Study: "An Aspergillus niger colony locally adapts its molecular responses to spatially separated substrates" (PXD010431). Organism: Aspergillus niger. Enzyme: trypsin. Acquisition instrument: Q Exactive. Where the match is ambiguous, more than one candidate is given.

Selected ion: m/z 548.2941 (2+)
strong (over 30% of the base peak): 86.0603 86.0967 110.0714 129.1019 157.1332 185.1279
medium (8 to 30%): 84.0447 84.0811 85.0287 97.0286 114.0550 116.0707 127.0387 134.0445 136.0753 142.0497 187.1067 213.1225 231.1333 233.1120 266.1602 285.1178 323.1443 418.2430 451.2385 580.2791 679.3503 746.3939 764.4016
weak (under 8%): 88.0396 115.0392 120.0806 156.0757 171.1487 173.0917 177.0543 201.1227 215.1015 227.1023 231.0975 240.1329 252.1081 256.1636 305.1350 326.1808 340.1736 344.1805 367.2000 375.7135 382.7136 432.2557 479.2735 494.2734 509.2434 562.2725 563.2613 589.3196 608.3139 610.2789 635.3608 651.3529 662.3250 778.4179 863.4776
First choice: ALANHKEVVD
Confidence: 99%
Error: +1.5 ppm
Bonds covered: 7 of 9
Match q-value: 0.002
Termini: one end was not made by the enzyme
Order not shown by the fragments: A1-L2, N4-H5
Fragment ions:
Imm-E-H2O: 84.0447
Imm-K-NH3: 84.0811
Imm-L/I: 86.0967
Imm-D: 88.0396
Imm-H: 110.0714
y1: 134.0445
a2: 157.1332
b2: 185.1279
y2-H2O: 215.1015
y2: 233.1120
int(NH): 252.1081
b3: 256.1636
int(HK): 266.1602
int(ANH): 323.1443
int(ANHK): 451.2385
int(HKEV): 494.2734
int(NHKE): 509.2434
y5: 589.3196
b6: 635.3608
b7-H2O: 746.3939
b7: 764.4016
b8: 863.4776